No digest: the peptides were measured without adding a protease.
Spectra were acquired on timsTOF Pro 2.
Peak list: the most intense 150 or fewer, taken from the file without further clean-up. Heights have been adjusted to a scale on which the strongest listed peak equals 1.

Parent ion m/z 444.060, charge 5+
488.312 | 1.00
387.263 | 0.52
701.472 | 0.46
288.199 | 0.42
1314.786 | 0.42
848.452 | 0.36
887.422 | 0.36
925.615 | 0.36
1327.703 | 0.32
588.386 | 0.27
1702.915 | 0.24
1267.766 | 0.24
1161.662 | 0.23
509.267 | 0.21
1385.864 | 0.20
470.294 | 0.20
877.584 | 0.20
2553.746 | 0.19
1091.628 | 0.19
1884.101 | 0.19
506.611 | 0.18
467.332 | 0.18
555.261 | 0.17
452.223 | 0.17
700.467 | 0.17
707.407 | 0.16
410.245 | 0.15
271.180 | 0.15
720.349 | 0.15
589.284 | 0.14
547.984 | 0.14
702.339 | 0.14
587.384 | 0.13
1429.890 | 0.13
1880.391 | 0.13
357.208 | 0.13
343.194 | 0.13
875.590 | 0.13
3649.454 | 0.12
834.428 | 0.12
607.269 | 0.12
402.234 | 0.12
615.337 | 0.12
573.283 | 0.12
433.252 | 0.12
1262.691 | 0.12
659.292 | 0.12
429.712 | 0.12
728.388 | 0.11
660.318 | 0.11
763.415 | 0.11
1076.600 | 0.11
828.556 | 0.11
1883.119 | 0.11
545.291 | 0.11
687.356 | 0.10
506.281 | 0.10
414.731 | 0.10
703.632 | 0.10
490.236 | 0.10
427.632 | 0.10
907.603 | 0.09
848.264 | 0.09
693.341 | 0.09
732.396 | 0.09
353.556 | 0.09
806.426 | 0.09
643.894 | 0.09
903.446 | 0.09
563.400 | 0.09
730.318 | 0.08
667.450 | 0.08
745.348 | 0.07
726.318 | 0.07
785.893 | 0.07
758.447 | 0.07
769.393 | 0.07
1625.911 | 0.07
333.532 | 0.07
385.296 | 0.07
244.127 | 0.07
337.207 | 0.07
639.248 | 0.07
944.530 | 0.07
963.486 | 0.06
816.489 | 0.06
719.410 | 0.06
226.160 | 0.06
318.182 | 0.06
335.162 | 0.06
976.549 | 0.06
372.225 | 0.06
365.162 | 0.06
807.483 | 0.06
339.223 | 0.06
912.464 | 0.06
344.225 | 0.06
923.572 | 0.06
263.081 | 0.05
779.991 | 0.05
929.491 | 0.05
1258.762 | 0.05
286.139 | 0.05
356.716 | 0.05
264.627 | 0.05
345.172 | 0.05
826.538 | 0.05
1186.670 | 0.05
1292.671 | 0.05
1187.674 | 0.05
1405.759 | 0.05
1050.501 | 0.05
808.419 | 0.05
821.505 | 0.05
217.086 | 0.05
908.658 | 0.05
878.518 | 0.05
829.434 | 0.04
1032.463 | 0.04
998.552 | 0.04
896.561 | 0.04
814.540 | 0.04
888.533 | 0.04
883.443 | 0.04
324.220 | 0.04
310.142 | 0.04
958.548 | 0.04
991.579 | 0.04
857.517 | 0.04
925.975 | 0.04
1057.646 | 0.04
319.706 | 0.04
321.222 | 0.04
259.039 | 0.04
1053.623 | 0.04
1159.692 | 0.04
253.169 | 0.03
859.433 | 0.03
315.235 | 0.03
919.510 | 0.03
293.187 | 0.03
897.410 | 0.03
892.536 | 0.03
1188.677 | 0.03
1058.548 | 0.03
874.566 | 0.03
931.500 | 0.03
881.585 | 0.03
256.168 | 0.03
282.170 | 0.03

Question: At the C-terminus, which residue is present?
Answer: R (arginine).

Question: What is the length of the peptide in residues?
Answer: The peptide is 19 residues long.

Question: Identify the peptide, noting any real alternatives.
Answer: SEVKESKDFIKPKLVTVIR, 99%

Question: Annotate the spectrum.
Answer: 488.312 y4; 387.263 y3; 288.199 y2; 925.615 y8; 1884.101 y16-NH3; 506.611 b13+++ isotope; 467.332 int IKPK; 452.223 b8++; 700.467 y6; 271.180 y2-NH3; 587.384 y5; 357.208 int EVK; 573.283 b5; 660.318 b6; 828.556 y7; 1883.119 y16-H2O; 545.291 a5; 506.281 b13+++; 907.603 y8-H2O; 903.446 b8; 345.172 int KES; 1050.501 b9; 217.086 b2; 878.518 y15-NH3++